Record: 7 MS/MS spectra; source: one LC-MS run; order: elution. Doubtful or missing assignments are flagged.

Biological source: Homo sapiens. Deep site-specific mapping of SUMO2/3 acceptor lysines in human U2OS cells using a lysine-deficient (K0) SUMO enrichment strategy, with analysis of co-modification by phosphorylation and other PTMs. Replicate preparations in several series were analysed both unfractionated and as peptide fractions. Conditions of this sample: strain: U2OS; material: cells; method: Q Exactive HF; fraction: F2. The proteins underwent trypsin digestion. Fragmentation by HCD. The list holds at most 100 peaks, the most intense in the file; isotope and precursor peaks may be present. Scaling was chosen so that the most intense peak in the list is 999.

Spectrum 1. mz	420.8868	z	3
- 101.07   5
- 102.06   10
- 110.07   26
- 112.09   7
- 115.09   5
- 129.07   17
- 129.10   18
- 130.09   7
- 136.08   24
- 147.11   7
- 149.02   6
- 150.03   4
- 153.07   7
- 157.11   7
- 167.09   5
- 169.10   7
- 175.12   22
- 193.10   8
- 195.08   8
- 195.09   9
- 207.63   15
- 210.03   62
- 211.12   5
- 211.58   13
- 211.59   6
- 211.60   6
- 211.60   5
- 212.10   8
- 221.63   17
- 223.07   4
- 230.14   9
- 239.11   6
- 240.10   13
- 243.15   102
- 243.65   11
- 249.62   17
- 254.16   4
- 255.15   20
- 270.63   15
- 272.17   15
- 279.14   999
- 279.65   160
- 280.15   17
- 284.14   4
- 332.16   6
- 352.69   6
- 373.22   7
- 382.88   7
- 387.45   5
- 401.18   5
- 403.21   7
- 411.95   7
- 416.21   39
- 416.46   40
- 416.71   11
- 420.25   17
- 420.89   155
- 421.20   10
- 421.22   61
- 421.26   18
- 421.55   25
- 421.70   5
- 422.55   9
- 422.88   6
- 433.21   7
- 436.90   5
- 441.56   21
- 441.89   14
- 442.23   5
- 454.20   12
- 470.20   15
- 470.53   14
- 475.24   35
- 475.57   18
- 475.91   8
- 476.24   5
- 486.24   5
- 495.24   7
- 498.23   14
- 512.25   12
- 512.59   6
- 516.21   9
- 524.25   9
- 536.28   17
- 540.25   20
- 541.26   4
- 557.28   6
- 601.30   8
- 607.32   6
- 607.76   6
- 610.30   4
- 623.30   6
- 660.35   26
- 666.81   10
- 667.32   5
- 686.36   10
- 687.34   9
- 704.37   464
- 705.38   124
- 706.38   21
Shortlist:
1) RREDPAYTPR, probability 99%
Molecular formula: C53H85N19O17 | Protein: R3H domain-containing protein 4 (R3HDM4, Q96D70) | Position in protein: 157-166 | Order not fixed by the main ion series: none
Fragment matches: {"102.06": "immonium E", "112.09": "immonium R-NH3", "136.08": "immonium Y", "157.11": "b2²⁺", "169.10": "PA internal", "175.12": "y1", "221.63": "b3²⁺", "254.16": "y2-H2O", "255.15": "y2-NH3", "270.63": "b4-NH3²⁺", "272.17": "y2", "279.14": "b4²⁺", "279.65": "b4²⁺ isotope", "280.15": "b4²⁺ 2nd isotope", "332.16": "PAY internal", "352.69": "y6²⁺", "373.22": "y3", "401.18": "RED internal", "420.89": "precursor³⁺", "421.22": "precursor³⁺ isotope", "421.55": "precursor³⁺ 2nd isotope", "433.21": "PAYT internal", "486.24": "b8-H2O²⁺", "495.24": "b8²⁺", "498.23": "REDP internal", "536.28": "y4", "540.25": "b4-NH3", "541.26": "b4-NH3 isotope", "557.28": "b4", "607.32": "y5", "686.36": "y6-H2O", "687.34": "y6-NH3", "704.37": "y6", "705.38": "y6 isotope", "706.38": "y6 2nd isotope"}

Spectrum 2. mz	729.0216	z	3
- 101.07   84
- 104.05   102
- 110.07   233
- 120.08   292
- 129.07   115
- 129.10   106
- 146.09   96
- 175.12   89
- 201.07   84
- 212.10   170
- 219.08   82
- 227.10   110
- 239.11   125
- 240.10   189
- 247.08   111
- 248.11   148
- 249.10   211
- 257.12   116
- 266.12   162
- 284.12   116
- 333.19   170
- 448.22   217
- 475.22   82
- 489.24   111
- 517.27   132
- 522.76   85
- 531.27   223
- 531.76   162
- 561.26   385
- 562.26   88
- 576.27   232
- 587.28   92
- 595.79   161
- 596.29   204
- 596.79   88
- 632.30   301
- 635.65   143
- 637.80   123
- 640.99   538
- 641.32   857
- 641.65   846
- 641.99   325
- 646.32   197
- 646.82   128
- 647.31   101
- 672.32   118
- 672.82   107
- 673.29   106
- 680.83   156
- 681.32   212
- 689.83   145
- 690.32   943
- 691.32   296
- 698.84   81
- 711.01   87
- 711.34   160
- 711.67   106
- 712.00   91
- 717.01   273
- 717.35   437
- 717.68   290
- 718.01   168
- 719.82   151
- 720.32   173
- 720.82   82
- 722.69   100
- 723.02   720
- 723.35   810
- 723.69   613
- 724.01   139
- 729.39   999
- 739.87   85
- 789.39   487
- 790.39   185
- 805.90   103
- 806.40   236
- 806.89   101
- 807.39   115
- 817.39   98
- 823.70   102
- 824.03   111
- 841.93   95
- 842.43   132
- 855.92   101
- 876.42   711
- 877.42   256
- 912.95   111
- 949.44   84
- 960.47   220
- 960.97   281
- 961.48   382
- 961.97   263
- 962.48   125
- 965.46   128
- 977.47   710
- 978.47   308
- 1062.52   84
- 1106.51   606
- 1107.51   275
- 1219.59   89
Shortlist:
1) QHTGKPESTLETSVNQDTGR, probability 99%
Molecular formula: C88H145N29O36 | Protein: THAP domain-containing protein 5 (THAP5, Q7Z6K1) | Position in protein: 171-190 | Order not fixed by the main ion series: Q1-H2, T3-K5, P6-T9, T18-G19
Fragment matches: {"101.07": "a1", "110.07": "immonium H", "175.12": "y1", "227.10": "PE internal", "239.11": "HT internal", "248.11": "b2-H2O", "249.10": "b2-NH3", "266.12": "b2", "333.19": "y3", "448.22": "y4", "475.22": "b9-NH3²⁺", "489.24": "y9²⁺", "531.27": "b10-H2O²⁺", "531.76": "b10-NH3²⁺", "576.27": "y5", "595.79": "b11-H2O²⁺", "596.29": "b11-NH3²⁺", "596.79": "b11-NH3²⁺ isotope", "646.32": "b12-H2O²⁺", "646.82": "b12-H2O²⁺ isotope", "647.31": "b12-H2O²⁺ 2nd isotope", "673.29": "y6-NH3", "689.83": "b13-H2O²⁺", "690.32": "y6", "691.32": "y6 isotope", "698.84": "b13²⁺", "723.02": "precursor-H2O³⁺", "723.35": "precursor-H2O³⁺ isotope", "723.69": "precursor-H2O³⁺ 2nd isotope", "724.01": "precursor-H2O³⁺ 3rd isotope", "789.39": "y7", "790.39": "y7 isotope", "817.39": "y15²⁺", "876.42": "y8", "877.42": "y8 isotope", "949.44": "b9-NH3", "960.47": "y18²⁺", "960.97": "y18²⁺ isotope", "961.48": "y18²⁺ 2nd isotope", "961.97": "y18²⁺ 3rd isotope", "977.47": "y9", "978.47": "y9 isotope", "1062.52": "b10-NH3", "1106.51": "y10", "1107.51": "y10 isotope", "1219.59": "y11"}

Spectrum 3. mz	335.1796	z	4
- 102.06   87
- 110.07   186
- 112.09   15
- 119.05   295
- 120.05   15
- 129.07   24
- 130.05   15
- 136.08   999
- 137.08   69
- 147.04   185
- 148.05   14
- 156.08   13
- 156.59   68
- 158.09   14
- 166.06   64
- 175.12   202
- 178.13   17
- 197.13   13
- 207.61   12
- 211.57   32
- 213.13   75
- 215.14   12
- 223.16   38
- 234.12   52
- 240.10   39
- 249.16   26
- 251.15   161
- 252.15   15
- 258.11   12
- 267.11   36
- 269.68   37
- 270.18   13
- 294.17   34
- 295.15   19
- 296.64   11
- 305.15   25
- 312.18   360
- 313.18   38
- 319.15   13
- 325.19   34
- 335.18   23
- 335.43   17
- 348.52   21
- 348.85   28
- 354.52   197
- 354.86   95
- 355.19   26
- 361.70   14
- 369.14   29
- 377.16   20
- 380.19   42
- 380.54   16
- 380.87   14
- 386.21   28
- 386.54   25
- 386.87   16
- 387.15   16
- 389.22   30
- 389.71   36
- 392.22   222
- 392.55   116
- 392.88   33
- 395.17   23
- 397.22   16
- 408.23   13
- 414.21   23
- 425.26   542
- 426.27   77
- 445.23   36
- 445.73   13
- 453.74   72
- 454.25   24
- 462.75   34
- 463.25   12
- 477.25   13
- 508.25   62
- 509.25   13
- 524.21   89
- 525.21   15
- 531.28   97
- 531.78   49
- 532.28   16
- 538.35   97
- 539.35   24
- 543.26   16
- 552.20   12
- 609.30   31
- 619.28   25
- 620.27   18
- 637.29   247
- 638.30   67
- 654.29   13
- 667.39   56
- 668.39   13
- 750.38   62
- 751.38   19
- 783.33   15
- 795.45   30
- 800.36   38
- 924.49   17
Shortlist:
1) YLHEQEILHR, probability 99%
Molecular formula: C60H92N18O17 | Protein: Serine/threonine-protein kinase PLK2 (PLK2, Q9NYY3) | Position in protein: 195-204 | Order not fixed by the main ion series: none
Fragment matches: {"102.06": "immonium E", "110.07": "immonium H", "112.09": "immonium R-NH3", "136.08": "immonium Y", "137.08": "immonium Y isotope", "156.59": "y2²⁺", "158.09": "y1-NH3", "175.12": "y1", "207.61": "b3²⁺", "213.13": "y3²⁺", "223.16": "LH-CO internal", "240.10": "EQ-H2O internal", "249.16": "a2", "251.15": "LH internal", "252.15": "LH internal isotope", "258.11": "EQ internal", "267.11": "HE internal", "269.68": "y4²⁺", "270.18": "y4²⁺ isotope", "294.17": "y2-H2O", "295.15": "y2-NH3", "312.18": "y2", "313.18": "y2 isotope", "325.19": "y5-H2O²⁺", "335.18": "precursor⁴⁺", "335.43": "precursor⁴⁺ isotope", "354.52": "y8³⁺", "354.86": "y8³⁺ isotope", "355.19": "y8³⁺ 2nd isotope", "369.14": "EQE-H2O internal", "377.16": "HEQ-H2O internal", "380.19": "LHE internal", "387.15": "EQE internal", "389.22": "y6-H2O²⁺", "389.71": "y6-NH3²⁺", "392.22": "y9³⁺", "392.55": "y9³⁺ isotope", "392.88": "y9³⁺ 2nd isotope", "395.17": "HEQ internal", "408.23": "y3-NH3", "414.21": "b3", "425.26": "y3", "426.27": "y3 isotope", "453.74": "y7-H2O²⁺", "454.25": "y7-H2O²⁺ isotope", "462.75": "y7²⁺", "463.25": "y7²⁺ isotope", "508.25": "LHEQ internal", "509.25": "LHEQ internal isotope", "524.21": "HEQE internal", "525.21": "HEQE internal isotope", "531.28": "y8²⁺", "531.78": "y8²⁺ isotope", "532.28": "y8²⁺ 2nd isotope", "538.35": "y4", "539.35": "y4 isotope", "543.26": "b4", "654.29": "b5-NH3", "667.39": "y5", "668.39": "y5 isotope", "783.33": "b6-NH3", "795.45": "y6", "800.36": "b6", "924.49": "y7"}

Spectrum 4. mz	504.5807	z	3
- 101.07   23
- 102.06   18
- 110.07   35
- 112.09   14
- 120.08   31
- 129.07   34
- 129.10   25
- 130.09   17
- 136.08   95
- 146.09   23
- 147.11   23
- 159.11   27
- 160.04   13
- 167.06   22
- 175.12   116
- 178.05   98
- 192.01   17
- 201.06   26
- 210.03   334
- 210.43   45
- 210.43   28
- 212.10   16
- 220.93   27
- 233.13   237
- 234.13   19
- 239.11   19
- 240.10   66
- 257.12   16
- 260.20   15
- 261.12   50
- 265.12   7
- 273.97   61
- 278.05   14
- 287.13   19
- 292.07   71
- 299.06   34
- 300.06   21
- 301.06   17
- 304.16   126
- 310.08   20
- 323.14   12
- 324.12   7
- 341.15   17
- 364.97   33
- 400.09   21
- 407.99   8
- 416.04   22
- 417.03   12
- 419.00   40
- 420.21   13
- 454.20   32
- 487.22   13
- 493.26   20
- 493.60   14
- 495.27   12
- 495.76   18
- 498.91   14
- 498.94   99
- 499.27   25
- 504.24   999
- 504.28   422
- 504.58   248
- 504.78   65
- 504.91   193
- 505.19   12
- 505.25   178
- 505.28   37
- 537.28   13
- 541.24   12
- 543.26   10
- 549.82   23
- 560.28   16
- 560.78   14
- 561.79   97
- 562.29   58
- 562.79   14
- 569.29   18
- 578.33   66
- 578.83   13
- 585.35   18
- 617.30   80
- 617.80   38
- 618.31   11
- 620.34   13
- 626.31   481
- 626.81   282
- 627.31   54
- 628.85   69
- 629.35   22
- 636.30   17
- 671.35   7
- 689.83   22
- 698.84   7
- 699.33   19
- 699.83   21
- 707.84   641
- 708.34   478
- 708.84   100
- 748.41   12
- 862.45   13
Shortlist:
1) PYEDQNYSALRR, probability 90%
Molecular formula: C65H98N20O22 | Protein: Calpain-5 (CAPN5, O15484) | Position in protein: 7-18 | Order not fixed by the main ion series: D4-R11
Fragment matches: {"101.07": "immonium Q", "102.06": "immonium E", "112.09": "immonium R-NH3", "136.08": "immonium Y", "175.12": "y1", "233.13": "a2", "234.13": "a2 isotope", "261.12": "b2", "495.27": "y8-H2O²⁺", "495.76": "y8-NH3²⁺", "498.91": "precursor-NH3³⁺", "504.58": "precursor³⁺", "504.91": "precursor³⁺ isotope", "505.25": "precursor³⁺ 2nd isotope", "561.79": "y9²⁺", "562.29": "y9²⁺ isotope", "562.79": "y9²⁺ 2nd isotope", "585.35": "y5-NH3", "617.30": "y10-H2O²⁺", "617.80": "y10-H2O²⁺ isotope", "626.31": "y10²⁺", "626.81": "y10²⁺ isotope", "627.31": "y10²⁺ 2nd isotope", "698.84": "y11-H2O²⁺", "699.33": "y11-NH3²⁺", "699.83": "y11-NH3²⁺ isotope", "707.84": "y11²⁺", "708.34": "y11²⁺ isotope", "708.84": "y11²⁺ 2nd isotope", "748.41": "y6-NH3", "862.45": "y7-NH3"}

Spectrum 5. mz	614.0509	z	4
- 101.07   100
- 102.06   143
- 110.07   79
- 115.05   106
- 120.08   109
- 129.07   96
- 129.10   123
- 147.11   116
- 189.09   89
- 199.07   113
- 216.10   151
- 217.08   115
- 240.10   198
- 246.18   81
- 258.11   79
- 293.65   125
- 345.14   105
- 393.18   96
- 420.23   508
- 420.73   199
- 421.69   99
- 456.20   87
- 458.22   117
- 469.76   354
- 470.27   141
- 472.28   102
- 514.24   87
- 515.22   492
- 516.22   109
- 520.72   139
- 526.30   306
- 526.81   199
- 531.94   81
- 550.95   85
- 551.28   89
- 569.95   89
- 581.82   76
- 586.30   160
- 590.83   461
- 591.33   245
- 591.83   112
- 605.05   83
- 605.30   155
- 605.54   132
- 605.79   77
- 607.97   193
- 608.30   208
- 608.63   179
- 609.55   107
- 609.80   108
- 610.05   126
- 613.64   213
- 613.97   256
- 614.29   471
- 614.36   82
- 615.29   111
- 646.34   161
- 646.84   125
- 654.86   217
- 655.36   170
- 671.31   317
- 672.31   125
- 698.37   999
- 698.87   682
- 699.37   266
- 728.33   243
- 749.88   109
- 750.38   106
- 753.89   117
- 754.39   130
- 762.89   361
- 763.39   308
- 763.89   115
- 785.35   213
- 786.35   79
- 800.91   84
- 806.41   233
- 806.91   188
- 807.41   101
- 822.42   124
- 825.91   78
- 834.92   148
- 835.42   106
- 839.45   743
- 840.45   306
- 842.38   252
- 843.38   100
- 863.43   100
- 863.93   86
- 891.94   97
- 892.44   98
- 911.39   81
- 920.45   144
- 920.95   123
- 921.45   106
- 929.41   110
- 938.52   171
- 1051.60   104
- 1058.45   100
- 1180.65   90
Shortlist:
1) QRN[Deamidated]DVGGGGSESQELVPRPGGNNK, probability 80%
2) Q[Deamidated]RNDVGGGGSESQELVPRPGGNNK, probability 20%
Localization is not certain.
Protein: Smad nuclear-interacting protein 1 (SNIP1, Q8TAD8) | Position in protein: 191-214
Fragment matches, taking the likeliest candidate: {"101.07": "a1", "102.06": "immonium E", "115.05": "GG internal", "129.10": "y1-H2O", "147.11": "y1", "189.09": "SE-CO internal", "199.07": "SE-H2O internal", "216.10": "SQ internal", "217.08": "SE internal", "258.11": "b4²⁺", "293.65": "y6²⁺", "345.14": "ESQ internal", "393.18": "b8²⁺", "420.23": "y8²⁺", "420.73": "y8²⁺ isotope", "421.69": "b9²⁺", "456.20": "b10-H2O²⁺", "458.22": "SQEL internal", "469.76": "y9²⁺", "470.27": "QELV internal", "515.22": "b4", "516.22": "b4 isotope", "520.72": "b11-H2O²⁺", "526.30": "y10²⁺", "526.81": "y10²⁺ isotope", "581.82": "y11-H2O²⁺", "586.30": "y6", "590.83": "y11²⁺", "591.33": "y11²⁺ isotope", "591.83": "y11²⁺ 2nd isotope", "609.55": "precursor-H2O⁴⁺", "609.80": "precursor-NH3⁴⁺", "610.05": "precursor-NH3⁴⁺ isotope", "646.34": "y12-NH3²⁺", "646.84": "y12-NH3²⁺ isotope", "654.86": "y12²⁺", "655.36": "y12²⁺ isotope", "671.31": "b6", "672.31": "b6 isotope", "698.37": "y13²⁺", "698.87": "y13²⁺ isotope", "699.37": "y13²⁺ 2nd isotope", "728.33": "b7", "753.89": "y14-H2O²⁺", "754.39": "y14-H2O²⁺ isotope", "762.89": "y14²⁺", "763.39": "y14²⁺ isotope", "763.89": "y14²⁺ 2nd isotope", "785.35": "b8", "786.35": "b8 isotope", "806.41": "y15²⁺", "806.91": "y15²⁺ isotope", "807.41": "y15²⁺ 2nd isotope", "822.42": "y8-NH3", "825.91": "y16-H2O²⁺", "834.92": "y16²⁺", "835.42": "y16²⁺ isotope", "839.45": "y8", "840.45": "y8 isotope", "842.38": "b9", "843.38": "b9 isotope", "863.43": "y17²⁺", "863.93": "y17²⁺ isotope", "891.94": "y18²⁺", "892.44": "y18²⁺ isotope", "911.39": "b10-H2O", "920.45": "y19²⁺", "920.95": "y19²⁺ isotope", "921.45": "y19²⁺ 2nd isotope", "929.41": "b10", "938.52": "y9", "1051.60": "y10", "1058.45": "b11", "1180.65": "y11"}

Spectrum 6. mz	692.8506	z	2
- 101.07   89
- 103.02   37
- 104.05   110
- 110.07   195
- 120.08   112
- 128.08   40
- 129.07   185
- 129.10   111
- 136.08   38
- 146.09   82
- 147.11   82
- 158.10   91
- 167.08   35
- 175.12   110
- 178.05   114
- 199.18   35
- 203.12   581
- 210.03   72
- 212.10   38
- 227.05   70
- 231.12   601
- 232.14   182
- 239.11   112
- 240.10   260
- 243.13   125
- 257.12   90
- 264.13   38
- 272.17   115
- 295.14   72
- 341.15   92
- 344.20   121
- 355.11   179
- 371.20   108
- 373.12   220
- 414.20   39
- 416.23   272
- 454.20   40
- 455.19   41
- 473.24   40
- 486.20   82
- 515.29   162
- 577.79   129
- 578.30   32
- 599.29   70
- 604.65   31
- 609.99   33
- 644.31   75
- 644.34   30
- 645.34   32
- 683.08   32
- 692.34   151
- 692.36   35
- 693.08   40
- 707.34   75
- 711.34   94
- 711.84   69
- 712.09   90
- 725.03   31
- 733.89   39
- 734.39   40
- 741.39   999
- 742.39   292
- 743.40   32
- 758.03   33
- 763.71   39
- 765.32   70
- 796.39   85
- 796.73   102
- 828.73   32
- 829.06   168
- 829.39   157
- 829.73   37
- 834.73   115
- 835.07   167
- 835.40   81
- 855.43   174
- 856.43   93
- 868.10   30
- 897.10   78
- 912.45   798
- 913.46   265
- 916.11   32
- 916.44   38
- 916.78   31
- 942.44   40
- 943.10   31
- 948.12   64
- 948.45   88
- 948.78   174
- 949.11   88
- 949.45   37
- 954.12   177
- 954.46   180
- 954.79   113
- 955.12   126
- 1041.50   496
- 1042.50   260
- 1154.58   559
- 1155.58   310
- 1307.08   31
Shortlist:
1) MVLEGNPEVGSPR, probability 99%
Molecular formula: C58H97N17O20S | Protein: E3 ubiquitin-protein ligase pellino homolog 3 (PELI3, Q8N2H9) | Position in protein: 1-13 | Order not fixed by the main ion series: M1-V2, G10-S11
Fragment matches: {"104.05": "immonium M", "175.12": "y1", "203.12": "a2", "212.10": "NP internal", "231.12": "b2", "243.13": "LE internal", "272.17": "y2", "341.15": "NPE internal", "344.20": "b3", "371.20": "y7²⁺", "414.20": "LEGN internal", "416.23": "y4", "473.24": "b4", "515.29": "y5", "577.79": "y11²⁺", "578.30": "y11²⁺ isotope", "644.31": "b6", "644.34": "y6", "741.39": "y7", "742.39": "y7 isotope", "743.40": "y7 2nd isotope", "855.43": "y8", "856.43": "y8 isotope", "912.45": "y9", "913.46": "y9 isotope", "1041.50": "y10", "1042.50": "y10 isotope", "1154.58": "y11", "1155.58": "y11 isotope"}

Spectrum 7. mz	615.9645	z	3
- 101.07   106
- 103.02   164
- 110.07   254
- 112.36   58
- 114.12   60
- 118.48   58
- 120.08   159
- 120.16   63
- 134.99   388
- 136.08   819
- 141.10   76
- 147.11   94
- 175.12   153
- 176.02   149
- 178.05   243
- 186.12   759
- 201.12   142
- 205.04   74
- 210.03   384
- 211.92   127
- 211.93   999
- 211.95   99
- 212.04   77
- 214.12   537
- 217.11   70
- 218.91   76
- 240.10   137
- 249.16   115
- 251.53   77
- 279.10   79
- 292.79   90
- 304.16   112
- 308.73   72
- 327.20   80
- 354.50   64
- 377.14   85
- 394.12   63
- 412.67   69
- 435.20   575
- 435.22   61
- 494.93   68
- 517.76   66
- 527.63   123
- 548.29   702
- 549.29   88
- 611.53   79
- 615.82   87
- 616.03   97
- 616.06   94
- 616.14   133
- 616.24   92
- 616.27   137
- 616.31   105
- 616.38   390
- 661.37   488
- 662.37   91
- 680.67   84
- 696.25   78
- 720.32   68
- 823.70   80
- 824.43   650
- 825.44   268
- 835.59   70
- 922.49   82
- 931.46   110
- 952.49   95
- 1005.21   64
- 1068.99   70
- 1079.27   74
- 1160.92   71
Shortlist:
1) NVIYDDSSQYLIMER, probability 99%
Molecular formula: C80H124N20O28S | Protein: Zinc finger protein 140 (ZNF140, P52738) | Position in protein: 92-106 | Order not fixed by the main ion series: N1-V2, Y4-D6
Fragment matches: {"101.07": "immonium Q", "136.08": "immonium Y", "175.12": "y1", "186.12": "a2", "214.12": "b2", "279.10": "YD internal", "304.16": "y2", "327.20": "b3", "394.12": "YDD internal", "435.20": "y3", "548.29": "y4", "549.29": "y4 isotope", "661.37": "y5", "662.37": "y5 isotope", "720.32": "b6", "824.43": "y6", "825.44": "y6 isotope", "952.49": "y7"}